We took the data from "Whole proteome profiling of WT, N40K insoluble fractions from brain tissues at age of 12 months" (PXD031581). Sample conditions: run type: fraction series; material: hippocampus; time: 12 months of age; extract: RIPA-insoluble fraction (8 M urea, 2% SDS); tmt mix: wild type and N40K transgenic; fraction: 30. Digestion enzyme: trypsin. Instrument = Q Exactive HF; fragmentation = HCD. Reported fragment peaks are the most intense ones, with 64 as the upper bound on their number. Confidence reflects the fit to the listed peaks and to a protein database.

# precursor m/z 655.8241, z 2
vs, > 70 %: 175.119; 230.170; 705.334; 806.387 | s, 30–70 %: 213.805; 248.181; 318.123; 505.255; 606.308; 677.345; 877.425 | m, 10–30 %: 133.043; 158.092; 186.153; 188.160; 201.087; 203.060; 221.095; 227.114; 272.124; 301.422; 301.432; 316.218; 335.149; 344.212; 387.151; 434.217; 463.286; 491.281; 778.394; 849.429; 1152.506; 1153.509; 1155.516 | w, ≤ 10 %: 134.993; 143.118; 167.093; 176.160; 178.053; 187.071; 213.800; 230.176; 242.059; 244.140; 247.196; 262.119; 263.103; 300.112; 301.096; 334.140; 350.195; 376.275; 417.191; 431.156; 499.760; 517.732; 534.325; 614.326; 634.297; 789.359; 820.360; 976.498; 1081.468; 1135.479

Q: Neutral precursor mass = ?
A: Result 1309.634 Da; calc: (m/z − 1.00728) × 2.

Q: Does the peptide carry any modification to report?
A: Yes, the peptide carries a TMT 6/10/11-plex tag on the N-terminus and carbamidomethylation on C8.

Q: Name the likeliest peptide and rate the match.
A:
  [TMT6plex]-NFDAEAVC[Carbamidomethyl]R: near certain

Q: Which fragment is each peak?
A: 230.17 = cleaved tag, 806.39 = b(5), 705.33 = y(6), 175.12 = y(1), 318.12 = y(2)-NH3, 606.31 = b(3), 877.43 = b(6), 677.35 = b(4), 505.26 = y(4), 344.21 = b(1), 158.09 = y(1)-NH3, 133.04 = imm. C(cam), 335.15 = y(2), 463.29 = a(2), 491.28 = b(2), 434.22 = y(3), 201.09 = int. AE, 272.12 = int. AEA, 316.22 = a(1), 778.39 = a(5), 849.43 = a(6), 387.15 = int. DAEA, 417.19 = y(3)-NH3, 334.14 = int. FDA, 820.36 = y(7), 263.10 = int. FD, 789.36 = b(5)-NH3, 187.07 = int. DA, 634.30 = y(5), 976.50 = b(7)

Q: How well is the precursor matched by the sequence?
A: Computed m/z 655.8217, giving +3.7 ppm error.

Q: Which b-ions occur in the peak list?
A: b1, b2, b3, b4, b5, b6 and b7.

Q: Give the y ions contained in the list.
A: y1, y2, y3, y4, y5, y6 and y7.